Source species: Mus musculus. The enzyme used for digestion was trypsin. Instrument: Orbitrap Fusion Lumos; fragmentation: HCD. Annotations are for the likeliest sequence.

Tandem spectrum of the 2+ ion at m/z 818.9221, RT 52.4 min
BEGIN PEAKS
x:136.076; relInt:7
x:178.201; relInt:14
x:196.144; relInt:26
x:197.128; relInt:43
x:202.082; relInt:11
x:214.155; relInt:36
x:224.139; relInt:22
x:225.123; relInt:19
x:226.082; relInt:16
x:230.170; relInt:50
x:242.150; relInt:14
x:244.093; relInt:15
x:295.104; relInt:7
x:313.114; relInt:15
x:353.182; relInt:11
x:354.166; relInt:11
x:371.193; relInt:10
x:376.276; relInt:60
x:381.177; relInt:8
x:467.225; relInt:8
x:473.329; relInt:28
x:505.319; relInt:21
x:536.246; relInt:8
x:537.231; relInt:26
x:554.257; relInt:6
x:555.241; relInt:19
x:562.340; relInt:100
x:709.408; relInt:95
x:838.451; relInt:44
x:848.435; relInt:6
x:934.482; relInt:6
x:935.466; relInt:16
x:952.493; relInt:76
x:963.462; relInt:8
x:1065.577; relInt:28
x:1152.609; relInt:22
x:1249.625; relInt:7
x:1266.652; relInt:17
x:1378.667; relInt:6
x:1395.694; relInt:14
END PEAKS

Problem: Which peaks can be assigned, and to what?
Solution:
376.276  y_1 +K(tmt)
505.319  y_2 +E
562.340  y_3 +G
709.408  y_4 +F
838.451  y_5 +E
952.493  y_6 +N
1065.577  y_7 +L
1152.609  y_8 +S
1266.652  y_9 +N
1395.694  y_10 +E
242.150  b_2 +QL
371.193  b_3 +E
934.482  y_6-H2O
935.466  y_6-NH3
1249.625  y_9-NH3
1378.667  y_10-NH3
224.139  b_2-H2O
225.123  b_2-NH3
353.182  b_3-H2O
354.166  b_3-NH3
467.225  b_4-H2O
554.257  b_5-H2O
555.241  b_5-NH3
214.155  a_2
202.082  int. NS
226.082  int. EN-H2O
244.093  int. EN
230.170  cleaved tag

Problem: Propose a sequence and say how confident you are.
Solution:
1) QLENSLNEFGEK(tmt) | 0.99

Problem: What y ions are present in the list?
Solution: y1, y2, y3, y4, y5, y6, y7, y8, y9 and y10.

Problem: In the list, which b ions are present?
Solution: b2 and b3.

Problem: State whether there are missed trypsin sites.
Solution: None present.

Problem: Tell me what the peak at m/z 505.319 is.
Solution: m/z 505.319 is labelled y_2, which refers to the last 2 residues (EK), charge 1+.